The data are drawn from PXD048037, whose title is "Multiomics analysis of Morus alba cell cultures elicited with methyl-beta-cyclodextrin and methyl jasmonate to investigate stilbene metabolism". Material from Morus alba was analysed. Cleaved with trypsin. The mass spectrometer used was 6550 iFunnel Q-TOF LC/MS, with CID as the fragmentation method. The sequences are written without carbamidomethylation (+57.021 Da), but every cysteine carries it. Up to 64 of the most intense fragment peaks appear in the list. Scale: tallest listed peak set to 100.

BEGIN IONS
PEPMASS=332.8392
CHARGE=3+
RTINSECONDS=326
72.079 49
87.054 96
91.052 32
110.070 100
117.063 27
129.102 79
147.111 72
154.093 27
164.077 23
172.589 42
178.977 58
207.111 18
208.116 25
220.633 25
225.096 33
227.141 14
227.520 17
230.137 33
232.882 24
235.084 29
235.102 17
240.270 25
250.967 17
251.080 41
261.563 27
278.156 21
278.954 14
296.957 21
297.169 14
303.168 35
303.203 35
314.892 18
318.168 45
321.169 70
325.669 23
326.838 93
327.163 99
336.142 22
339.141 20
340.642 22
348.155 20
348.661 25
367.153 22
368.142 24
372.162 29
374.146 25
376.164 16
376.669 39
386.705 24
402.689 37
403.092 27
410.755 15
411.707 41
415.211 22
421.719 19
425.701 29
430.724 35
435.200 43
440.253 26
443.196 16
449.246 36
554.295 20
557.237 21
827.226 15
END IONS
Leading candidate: HSFANHGVK - 99%
Modified residues: none | Elemental formula: C44H65N15O12 | Calculated mass: 995.4937 Da | Precursor error: +2.1 ppm | Bond coverage: 7 of 8 | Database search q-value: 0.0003 | Residues the ladder does not order: H1-S2
What each peak is: y1 (147.11), y3 (303.20), y4 (440.25), y4(2+) (220.63), y5 (554.30), y7(2+) (386.71), b2 (225.10), b3 (372.16), b4 (443.20), b5 (557.24), b7(2+) (376.16), b8(2+) (425.70), y1-H2O (129.10), y8-NH3(2+) (421.72), b6-NH3(2+) (339.14), b7-H2O(2+) (367.15), prec-H2O(3+) (326.84), prec-NH3(3+) (327.16), imm. V (72.08), imm. N (87.05), imm. H (110.07)